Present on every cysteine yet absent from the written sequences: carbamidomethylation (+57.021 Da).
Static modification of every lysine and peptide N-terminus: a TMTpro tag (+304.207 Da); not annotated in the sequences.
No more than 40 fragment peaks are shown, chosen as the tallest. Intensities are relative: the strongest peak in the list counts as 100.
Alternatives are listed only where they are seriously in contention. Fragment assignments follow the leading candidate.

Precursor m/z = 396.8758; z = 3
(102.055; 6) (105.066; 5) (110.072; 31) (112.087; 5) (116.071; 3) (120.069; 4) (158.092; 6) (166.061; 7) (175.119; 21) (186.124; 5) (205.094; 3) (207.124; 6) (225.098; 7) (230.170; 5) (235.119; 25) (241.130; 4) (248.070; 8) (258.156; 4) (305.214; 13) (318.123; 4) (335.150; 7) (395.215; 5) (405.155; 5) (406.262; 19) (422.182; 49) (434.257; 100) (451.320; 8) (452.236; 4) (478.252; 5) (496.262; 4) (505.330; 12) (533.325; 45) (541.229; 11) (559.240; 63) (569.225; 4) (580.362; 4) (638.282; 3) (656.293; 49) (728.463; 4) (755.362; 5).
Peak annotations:
- immonium E, 102.06
- immonium H, 110.07
- immonium R-17, 112.09
- y1-17, 158.09
- y1, 175.12
- int(PH-28), 207.12
- int(HS), 225.10
- int(PH), 235.12
- int(SC), 248.07
- cleaved tag, 305.21
- y2-17, 318.12
- y2, 335.15
- y3-17, 405.16
- a1, 406.26
- y3, 422.18
- b1, 434.26
- a2, 505.33
- b2, 533.33
- y4-18, 541.23
- y4, 559.24
- y5-18, 638.28
- y5, 656.29
- y6, 755.36
Peptide: EVPHSCR
Certainty: confident, 99%
Precursor mass error: +1.2 ppm
Share of listed intensity explained: 87%
From protein: Organic cation/carnitine transporter 2 (SLC22A5, O76082)
Protein's organism: Homo sapiens
Precursor neutral mass: 1187.606 Da
Order not fixed by the main ion series: none

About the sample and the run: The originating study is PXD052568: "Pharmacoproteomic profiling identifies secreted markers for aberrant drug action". Organism: Homo sapiens. Sample details: strain: HepaRG. The protein sample was treated with trypsin for digestion.